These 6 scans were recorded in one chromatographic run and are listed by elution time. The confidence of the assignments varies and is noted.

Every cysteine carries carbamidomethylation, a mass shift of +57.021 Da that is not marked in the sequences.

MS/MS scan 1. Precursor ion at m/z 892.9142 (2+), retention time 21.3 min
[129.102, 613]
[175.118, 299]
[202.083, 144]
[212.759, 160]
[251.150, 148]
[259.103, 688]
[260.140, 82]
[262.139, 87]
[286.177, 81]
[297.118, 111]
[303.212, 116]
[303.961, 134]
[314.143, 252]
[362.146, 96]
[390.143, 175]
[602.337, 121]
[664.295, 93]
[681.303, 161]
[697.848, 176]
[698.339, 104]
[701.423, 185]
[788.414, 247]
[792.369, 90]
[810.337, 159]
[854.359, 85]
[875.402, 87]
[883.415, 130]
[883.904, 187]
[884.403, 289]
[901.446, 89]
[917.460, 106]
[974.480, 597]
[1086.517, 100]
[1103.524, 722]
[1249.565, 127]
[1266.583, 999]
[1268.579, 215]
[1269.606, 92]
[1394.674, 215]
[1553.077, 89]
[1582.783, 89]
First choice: SNGMKYEGEWANNKR picked at isotope +1
Reliability: 0.99
Molecular formula: C75H114N24O25S
Monoisotopic mass: 1782.8108 Da
Source protein: Junctophilin-1 (Jph1, Q9ET80)
Location: 299-313
Order not shown by the fragments: S1-N2, A11-N13
Interpreted peaks:
175.118,y(1)
303.212,y(2)
602.337,y(5)
788.414,y(6)
917.460,y(7)
974.480,y(8)
1103.524,y(9)
1266.583,y(10)
1394.674,y(11)
697.848,y(11) 2+
202.083,b(2)
259.103,b(3)
390.143,b(4)
681.303,b(6)
810.337,b(7)
1249.565,y(10)-NH3
362.146,a(4)
883.415,p-H2O 2+
883.904,p-NH3 2+
260.140,internal MK
884.403,p-NH3 2+ iso1

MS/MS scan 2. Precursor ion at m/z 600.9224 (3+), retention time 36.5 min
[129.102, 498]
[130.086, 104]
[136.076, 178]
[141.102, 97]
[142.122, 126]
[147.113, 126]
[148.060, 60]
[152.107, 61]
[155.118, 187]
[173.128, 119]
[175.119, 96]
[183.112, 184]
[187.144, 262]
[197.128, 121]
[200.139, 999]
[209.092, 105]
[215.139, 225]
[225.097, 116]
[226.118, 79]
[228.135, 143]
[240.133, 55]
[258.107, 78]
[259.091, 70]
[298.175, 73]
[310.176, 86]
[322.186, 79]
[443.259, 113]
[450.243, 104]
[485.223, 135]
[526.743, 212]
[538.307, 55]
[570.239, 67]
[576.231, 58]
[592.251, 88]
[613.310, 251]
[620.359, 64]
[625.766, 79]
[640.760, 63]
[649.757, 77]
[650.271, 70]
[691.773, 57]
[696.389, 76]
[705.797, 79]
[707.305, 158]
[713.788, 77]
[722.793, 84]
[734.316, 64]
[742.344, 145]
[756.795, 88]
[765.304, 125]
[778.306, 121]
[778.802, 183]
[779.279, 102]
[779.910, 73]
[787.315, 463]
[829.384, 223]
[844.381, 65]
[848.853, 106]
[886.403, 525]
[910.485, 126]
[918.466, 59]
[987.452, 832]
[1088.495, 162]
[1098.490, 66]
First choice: NICYVITHGDAKDQE plus a calcium ion in place of two protons (+37.947 Da), site not determined
Reliability: 0.40
Interpreted peaks:
148.060,y(1)
576.231,y(10) 2+
625.766,y(11) 2+
707.305,y(12) 2+
787.315,y(13) 2+
228.135,b(2)
705.797,b(12) 2+
258.107,y(2)-H2O
259.091,y(2)-NH3
778.306,y(13)-H2O 2+
778.802,y(13)-NH3 2+
200.139,a(2)
136.076,immonium Y

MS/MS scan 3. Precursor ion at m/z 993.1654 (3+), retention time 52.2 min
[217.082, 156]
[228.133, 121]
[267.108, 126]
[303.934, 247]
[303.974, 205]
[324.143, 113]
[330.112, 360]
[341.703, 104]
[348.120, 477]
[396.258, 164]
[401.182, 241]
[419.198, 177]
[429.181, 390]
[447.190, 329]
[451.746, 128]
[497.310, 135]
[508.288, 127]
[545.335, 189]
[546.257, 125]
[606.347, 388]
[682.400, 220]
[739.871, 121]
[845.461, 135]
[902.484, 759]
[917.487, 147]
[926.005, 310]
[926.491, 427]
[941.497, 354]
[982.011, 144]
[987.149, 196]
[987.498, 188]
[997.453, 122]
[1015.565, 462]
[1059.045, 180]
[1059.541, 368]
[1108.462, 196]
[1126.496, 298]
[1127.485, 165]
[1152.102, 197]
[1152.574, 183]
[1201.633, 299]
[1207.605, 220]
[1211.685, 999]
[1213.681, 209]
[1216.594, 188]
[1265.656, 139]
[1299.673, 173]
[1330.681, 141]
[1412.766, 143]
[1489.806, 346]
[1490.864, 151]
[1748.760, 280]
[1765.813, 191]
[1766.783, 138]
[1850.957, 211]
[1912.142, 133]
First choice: ESMVVQWHEPINN[Deamidated]GGSPVIGYHLERK
Reliability: 0.60
Runners-up: ESMVVQWHEPINNGGSPVIGYHLERK picked at isotope +1, probability 0.25; ESMVVQWHEPIN[Deamidated]NGGSPVIGYHLERK, probability 0.05
The extra dalton could be deamidation or an isotope peak.
Source protein: Titin (Ttn, A2ASS6)
Location: 25226-25251
Interpreted peaks for the first candidate:
545.335,y(4)
682.400,y(5)
341.703,y(5) 2+
845.461,y(6)
902.484,y(7)
451.746,y(7) 2+
1015.565,y(8)
508.288,y(8) 2+
1211.685,y(10)
606.347,y(10) 2+
1412.766,y(13)
926.491,y(17) 2+
1059.541,y(19) 2+
1152.574,y(20) 2+
1216.594,y(21) 2+
217.082,b(2)
348.120,b(3)
447.190,b(4)
546.257,b(5)
997.453,b(8)
1126.496,b(9)
1766.783,b(16)
917.487,y(17)-H2O 2+
982.011,y(18)-H2O 2+
1207.605,y(21)-H2O 2+
330.112,b(3)-H2O
429.181,b(4)-H2O
1748.760,b(16)-H2O
419.198,a(4)
987.149,p-H2O 3+
228.133,internal VQ
267.108,internal HE
324.143,internal WH

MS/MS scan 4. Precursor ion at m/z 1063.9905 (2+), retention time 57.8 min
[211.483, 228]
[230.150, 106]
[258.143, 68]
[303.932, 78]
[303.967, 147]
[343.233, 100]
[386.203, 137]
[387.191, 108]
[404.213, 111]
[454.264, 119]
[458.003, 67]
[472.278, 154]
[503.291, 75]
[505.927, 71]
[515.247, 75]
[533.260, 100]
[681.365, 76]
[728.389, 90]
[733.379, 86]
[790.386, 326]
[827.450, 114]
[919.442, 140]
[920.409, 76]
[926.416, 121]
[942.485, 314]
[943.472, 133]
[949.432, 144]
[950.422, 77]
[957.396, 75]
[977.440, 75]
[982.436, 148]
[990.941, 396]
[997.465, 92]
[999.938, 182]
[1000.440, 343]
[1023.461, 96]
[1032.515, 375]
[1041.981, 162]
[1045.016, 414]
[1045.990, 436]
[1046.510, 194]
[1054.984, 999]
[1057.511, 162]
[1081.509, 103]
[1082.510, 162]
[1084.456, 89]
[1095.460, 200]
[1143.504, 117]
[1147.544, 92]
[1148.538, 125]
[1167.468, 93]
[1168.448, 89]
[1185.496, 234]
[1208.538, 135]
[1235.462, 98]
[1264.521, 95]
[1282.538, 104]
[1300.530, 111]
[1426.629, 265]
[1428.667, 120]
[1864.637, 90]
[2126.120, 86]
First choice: TKLEQQVDDLEGSLEQEK + a calcium ion in place of two protons (+37.947 Da) (site open)
Reliability: 0.90
Interpreted peaks:
404.213,y(3)
533.260,y(4)
733.379,y(6)
790.386,y(7)
919.442,y(8)
1032.515,y(9)
1185.496,y(10)
1300.530,y(11)
949.432,y(16) 2+
230.150,b(2)
343.233,b(3)
472.278,b(4)
728.389,b(6)
827.450,b(7)
942.485,b(8)
1095.460,b(9)
1208.538,b(10)
926.416,b(16) 2+
990.941,b(17) 2+
258.143,y(2)-H2O
386.203,y(3)-H2O
387.191,y(3)-NH3
515.247,y(4)-H2O
1167.468,y(10)-H2O
1168.448,y(10)-NH3
454.264,b(4)-H2O
982.436,b(17)-NH3 2+
1054.984,p-H2O 2+

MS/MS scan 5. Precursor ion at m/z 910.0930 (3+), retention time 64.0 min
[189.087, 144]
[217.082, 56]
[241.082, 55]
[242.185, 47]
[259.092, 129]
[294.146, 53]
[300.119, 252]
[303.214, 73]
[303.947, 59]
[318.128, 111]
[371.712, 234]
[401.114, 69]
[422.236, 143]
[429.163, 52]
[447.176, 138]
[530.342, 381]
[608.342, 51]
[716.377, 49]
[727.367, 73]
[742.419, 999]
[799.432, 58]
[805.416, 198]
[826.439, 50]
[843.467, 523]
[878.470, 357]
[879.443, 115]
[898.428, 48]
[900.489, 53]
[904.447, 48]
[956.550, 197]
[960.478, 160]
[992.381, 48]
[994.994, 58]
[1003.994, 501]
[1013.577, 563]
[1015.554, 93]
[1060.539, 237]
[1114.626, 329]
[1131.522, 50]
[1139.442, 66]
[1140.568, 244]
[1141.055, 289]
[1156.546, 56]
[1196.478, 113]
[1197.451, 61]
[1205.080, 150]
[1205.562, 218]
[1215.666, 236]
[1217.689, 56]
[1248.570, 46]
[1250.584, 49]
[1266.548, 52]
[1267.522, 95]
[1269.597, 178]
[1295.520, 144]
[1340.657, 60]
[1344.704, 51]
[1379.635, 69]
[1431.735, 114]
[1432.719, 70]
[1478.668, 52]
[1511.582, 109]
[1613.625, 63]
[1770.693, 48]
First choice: WMCELIQGQKQGFQEDAEMNKR picked at isotope +2
Reliability: 0.40
Interpreted peaks:
303.214,y(2)
1003.994,y(17) 2+
1060.539,y(18) 2+
1205.080,y(20) 2+
318.128,b(2)
994.994,y(17)-H2O 2+
300.119,b(2)-H2O

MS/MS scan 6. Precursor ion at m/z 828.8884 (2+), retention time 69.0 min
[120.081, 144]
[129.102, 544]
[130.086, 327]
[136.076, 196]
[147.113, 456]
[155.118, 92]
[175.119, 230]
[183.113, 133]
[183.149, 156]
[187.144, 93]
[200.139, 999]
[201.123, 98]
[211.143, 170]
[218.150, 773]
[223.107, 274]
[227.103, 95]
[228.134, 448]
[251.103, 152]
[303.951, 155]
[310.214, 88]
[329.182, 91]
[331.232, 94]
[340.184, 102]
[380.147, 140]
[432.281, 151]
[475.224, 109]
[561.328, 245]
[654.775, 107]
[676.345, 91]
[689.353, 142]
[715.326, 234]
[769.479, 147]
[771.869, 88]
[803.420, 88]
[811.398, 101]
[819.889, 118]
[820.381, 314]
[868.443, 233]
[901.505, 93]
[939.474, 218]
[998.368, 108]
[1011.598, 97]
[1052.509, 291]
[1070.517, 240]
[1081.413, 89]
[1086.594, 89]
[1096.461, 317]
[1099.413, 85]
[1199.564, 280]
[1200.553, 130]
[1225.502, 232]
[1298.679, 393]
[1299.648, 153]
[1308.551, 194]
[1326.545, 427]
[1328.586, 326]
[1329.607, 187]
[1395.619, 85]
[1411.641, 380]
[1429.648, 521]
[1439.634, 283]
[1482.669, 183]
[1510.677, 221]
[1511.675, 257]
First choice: unidentified

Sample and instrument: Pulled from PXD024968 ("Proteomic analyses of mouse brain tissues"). The sample was obtained from Mus musculus. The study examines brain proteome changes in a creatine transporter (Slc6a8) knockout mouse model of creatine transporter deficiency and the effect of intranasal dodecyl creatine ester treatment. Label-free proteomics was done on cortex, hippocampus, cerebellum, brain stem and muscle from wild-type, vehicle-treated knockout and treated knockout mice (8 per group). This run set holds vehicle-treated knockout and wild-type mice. The sample was digested using trypsin. Instrument: Q Exactive HF, HCD.